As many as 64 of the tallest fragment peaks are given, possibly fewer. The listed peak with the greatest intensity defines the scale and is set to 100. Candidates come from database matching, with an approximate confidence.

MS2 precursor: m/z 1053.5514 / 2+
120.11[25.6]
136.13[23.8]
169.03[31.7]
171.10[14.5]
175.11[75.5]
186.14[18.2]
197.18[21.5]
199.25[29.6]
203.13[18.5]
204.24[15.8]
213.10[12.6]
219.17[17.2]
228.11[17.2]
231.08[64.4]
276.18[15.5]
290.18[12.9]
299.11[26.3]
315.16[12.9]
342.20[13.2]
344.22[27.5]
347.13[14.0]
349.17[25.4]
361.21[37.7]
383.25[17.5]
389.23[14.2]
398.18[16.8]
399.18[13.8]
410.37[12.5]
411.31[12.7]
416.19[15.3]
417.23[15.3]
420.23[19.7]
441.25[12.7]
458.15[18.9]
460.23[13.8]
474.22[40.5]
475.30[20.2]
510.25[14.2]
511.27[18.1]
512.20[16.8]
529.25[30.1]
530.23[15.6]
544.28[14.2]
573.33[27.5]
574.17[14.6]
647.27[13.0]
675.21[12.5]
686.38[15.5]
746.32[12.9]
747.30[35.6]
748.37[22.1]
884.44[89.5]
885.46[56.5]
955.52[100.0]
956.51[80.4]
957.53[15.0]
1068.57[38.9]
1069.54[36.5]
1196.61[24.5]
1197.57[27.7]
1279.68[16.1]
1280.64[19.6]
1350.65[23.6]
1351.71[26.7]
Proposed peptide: TELNAYAM[Oxidation]QIAPTLVIADR 0.99
Chemical formula: C92H152N24O30S; Theoretical neutral mass: 2105.0827 Da; Cleavages seen: 14 of 18; Order not shown by the fragments: T1-E2, Y6-M8, P12-T13
Ion assignments: 136.13 = imm. Y, 175.11 = y1, 203.13 = a2, 213.10 = b2-H2O, 231.08 = b2, 290.18 = y2, 344.22 = b3, 361.21 = y3, 441.25 = b4-NH3, 458.15 = b4, 474.22 = y4, 511.27 = b5-H2O, 529.25 = b5, 573.33 = y5, 675.21 = b6-NH3, 686.38 = y6, 746.32 = b7-NH3, 884.44 = y8, 885.46 = y8 13C, 955.52 = y9, 1068.57 = y10, 1196.61 = y11

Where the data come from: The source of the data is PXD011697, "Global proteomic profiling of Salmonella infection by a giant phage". Species: Salmonella phage SPN3US. Conditions of this sample: material: cells; medium: M9CA medium with glucose. Enzymatic digestion was performed using trypsin. Acquisition instrument: Orbitrap Fusion Lumos. MS2 resolution: low (0.5 m/z tolerance).